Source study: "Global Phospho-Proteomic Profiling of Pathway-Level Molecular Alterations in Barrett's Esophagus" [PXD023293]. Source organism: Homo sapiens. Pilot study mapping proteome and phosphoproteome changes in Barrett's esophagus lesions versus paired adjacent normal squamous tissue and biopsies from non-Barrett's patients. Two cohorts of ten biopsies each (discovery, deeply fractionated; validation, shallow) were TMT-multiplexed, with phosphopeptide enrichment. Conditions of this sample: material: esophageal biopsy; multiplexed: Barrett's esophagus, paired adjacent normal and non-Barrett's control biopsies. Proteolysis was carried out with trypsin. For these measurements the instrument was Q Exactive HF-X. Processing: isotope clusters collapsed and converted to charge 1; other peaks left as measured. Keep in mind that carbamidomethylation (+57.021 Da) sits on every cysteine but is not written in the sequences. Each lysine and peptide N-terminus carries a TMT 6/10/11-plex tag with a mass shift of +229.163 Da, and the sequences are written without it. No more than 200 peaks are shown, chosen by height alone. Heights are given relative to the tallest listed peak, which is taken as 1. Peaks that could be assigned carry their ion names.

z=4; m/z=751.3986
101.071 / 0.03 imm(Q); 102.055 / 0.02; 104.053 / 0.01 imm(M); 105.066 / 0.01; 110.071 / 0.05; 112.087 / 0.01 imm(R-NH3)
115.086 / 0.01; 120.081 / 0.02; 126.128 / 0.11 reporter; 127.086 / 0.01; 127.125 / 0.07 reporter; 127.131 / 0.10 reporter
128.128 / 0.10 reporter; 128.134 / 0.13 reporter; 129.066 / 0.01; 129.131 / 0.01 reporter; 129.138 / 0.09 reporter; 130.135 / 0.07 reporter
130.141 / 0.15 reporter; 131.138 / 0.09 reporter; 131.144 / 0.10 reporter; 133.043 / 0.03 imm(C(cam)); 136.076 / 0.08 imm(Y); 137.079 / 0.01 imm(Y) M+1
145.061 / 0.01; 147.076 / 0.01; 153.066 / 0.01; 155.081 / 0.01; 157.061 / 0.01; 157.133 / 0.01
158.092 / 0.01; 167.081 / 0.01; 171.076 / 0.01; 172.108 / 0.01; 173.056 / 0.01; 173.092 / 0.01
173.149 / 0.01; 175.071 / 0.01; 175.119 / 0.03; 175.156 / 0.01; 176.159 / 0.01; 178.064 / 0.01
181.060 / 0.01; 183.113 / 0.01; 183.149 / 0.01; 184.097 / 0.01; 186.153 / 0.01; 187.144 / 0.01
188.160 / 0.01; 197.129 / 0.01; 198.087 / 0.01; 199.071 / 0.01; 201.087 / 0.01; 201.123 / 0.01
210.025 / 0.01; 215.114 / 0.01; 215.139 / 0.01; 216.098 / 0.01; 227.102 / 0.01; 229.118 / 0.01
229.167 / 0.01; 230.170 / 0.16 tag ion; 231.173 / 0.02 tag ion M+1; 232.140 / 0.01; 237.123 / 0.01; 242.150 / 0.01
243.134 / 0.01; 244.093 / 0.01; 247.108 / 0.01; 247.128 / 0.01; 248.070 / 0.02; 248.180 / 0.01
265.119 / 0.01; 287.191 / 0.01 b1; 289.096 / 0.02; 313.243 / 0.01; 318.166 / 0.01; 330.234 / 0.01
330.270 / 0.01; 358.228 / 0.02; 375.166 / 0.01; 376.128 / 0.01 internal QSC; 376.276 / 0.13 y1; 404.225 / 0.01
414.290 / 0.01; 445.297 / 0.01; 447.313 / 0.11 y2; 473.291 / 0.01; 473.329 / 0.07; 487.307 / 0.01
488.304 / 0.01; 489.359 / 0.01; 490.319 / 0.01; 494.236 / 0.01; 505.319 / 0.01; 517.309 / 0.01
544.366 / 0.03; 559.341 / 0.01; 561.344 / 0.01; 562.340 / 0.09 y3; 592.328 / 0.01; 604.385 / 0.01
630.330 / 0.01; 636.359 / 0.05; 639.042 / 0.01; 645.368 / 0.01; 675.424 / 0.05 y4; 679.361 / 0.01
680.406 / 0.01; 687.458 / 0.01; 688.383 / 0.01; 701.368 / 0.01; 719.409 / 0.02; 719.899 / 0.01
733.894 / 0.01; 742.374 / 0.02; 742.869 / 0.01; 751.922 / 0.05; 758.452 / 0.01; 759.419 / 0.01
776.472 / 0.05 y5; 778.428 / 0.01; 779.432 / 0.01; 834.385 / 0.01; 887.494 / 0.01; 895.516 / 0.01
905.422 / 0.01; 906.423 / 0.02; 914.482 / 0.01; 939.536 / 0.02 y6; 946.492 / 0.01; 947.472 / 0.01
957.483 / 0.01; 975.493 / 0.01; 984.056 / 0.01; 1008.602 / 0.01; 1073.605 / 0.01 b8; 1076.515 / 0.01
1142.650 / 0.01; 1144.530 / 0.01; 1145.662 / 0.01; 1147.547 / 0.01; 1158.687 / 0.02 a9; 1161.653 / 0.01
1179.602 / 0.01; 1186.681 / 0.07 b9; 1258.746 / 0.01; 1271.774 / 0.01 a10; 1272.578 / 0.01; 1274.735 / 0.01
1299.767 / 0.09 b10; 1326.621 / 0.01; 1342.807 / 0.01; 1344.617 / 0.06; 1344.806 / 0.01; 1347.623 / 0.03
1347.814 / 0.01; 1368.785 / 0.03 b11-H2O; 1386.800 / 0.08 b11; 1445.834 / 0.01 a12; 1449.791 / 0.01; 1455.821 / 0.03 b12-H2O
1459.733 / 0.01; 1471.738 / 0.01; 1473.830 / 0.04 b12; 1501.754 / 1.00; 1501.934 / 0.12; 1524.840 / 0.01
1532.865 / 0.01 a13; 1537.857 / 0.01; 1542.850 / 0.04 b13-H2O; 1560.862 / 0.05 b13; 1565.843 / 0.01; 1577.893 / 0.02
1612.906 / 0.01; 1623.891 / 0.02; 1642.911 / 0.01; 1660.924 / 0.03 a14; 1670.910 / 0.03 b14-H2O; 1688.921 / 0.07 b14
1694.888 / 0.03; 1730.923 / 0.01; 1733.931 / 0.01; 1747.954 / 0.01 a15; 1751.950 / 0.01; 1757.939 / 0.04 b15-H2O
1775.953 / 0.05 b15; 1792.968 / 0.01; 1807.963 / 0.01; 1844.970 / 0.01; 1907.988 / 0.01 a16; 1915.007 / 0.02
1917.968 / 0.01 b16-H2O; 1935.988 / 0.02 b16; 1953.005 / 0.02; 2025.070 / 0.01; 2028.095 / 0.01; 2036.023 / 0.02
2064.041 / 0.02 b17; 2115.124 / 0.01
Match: GMTRPLSTLISSSQSCQYTLDAK
Probability: 99%
Alternatives: none
Mods: only the fixed ones; Elemental formula: C122[13C]8H218N32[15N]2O42S2; Share of listed intensity explained: 50%; Protein match: Apolipoprotein B-100 (APOB, P04114); Precursor neutral mass: 3001.565 Da; Stretches of unproven order: M2-T8